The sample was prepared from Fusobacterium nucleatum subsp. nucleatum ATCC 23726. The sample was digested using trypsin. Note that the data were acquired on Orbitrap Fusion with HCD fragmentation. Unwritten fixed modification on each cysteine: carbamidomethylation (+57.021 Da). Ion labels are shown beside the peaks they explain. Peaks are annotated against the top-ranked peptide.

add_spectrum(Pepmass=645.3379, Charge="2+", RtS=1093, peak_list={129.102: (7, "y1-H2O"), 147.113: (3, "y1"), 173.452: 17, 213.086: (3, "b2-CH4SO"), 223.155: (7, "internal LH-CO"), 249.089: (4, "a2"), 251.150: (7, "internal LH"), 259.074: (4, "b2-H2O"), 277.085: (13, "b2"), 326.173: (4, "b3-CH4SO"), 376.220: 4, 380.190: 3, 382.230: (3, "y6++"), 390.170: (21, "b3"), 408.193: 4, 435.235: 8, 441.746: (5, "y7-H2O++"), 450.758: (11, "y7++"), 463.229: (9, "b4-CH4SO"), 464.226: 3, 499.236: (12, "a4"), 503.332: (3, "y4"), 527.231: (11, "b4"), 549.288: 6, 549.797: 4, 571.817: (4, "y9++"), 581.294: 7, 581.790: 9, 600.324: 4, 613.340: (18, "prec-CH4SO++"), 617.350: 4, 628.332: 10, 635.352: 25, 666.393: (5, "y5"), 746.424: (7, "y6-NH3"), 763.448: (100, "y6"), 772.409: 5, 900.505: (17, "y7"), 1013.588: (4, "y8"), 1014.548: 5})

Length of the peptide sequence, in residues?
Residue count: 10.

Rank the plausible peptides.
M[Oxidation]ELHPYTVRK
Confidence in the match: 0.99

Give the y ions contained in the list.
y1, y4, y5, y6, y7, y8 and y9.